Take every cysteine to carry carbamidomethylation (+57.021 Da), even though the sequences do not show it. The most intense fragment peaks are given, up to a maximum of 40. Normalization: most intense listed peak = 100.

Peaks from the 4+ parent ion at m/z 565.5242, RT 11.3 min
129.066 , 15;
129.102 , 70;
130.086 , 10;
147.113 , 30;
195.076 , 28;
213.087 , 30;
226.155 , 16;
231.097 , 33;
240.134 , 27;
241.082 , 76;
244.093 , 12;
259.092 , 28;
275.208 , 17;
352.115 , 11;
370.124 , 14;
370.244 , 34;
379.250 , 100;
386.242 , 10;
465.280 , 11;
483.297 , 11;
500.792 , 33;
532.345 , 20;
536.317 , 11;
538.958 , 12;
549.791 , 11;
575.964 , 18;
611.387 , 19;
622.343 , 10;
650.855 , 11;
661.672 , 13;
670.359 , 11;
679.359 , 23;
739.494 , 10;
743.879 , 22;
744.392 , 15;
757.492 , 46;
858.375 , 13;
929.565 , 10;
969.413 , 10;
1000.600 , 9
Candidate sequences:
* EEEEQKEGGDGAAGDPKKEKK (confidence 99%)
Modifications: none
Monoisotopic mass: 2258.0662 Da
Precursor error: +0.6 ppm
Observed mass: 2258.068 Da
Order not shown by the fragments: E3-Q5, D10-G11, G14-D15, P16-K17, K18-E19
Labelled peaks:
129.066 → int(GA)
129.102 → y1-H2O
130.086 → y1-NH3
147.113 → y1
213.087 → int(DP)
226.155 → int(PK)
231.097 → a2
241.082 → b2-H2O
244.093 → int(EGG)
259.092 → b2
275.208 → y2
370.124 → b3-H2O
370.244 → y6-H2O²⁺
379.250 → y6²⁺
386.242 → y3-H2O
465.280 → y8²⁺
500.792 → y9²⁺
532.345 → y4
536.317 → y10²⁺
538.958 → y16³⁺
611.387 → int(PKKEK)
622.343 → y12²⁺
650.855 → y13²⁺
670.359 → y14-H2O²⁺
679.359 → y14²⁺
739.494 → y6-H2O
743.879 → y15²⁺
757.492 → y6

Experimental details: Source organism: Homo sapiens. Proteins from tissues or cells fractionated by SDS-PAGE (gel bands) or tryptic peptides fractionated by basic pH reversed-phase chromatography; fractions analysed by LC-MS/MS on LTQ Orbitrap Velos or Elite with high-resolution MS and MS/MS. The sample: clinical group: histologically normal; time: fetal; material: gut; extract: basic reversed-phase peptide fractionation; method: basic reversed-phase fractionation, LTQ Orbitrap Elite; fraction: 16. The enzyme used for digestion was trypsin. Peptides were fragmented with HCD.